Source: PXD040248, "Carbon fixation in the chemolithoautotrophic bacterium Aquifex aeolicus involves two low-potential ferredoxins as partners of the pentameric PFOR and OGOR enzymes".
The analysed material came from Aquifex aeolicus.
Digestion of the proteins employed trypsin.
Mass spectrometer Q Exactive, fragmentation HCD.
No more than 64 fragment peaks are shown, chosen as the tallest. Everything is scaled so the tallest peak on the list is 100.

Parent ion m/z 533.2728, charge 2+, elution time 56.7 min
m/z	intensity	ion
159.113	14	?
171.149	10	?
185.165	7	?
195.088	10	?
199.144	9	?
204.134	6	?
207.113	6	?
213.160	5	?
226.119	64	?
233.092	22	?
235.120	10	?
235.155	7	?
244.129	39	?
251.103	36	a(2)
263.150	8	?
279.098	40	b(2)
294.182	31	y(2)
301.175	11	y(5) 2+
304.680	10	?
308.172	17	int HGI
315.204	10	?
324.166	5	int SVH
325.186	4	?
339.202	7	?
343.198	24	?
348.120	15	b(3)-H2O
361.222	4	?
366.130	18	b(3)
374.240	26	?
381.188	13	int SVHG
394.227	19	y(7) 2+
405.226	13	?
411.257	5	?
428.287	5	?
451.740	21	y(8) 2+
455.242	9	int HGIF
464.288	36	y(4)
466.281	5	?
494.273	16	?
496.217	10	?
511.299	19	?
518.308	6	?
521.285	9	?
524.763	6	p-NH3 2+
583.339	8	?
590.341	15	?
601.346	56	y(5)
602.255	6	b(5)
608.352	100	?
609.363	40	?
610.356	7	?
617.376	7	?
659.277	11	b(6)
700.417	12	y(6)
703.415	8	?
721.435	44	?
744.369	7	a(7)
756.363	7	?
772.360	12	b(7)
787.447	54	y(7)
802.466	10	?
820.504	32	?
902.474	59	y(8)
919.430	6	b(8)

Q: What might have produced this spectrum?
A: {"YDSVHGIFK": "99%"}

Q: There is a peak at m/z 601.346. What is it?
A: m/z 601.346 is identified as y(5), representing the last 5 residues (HGIFK), charge 1+.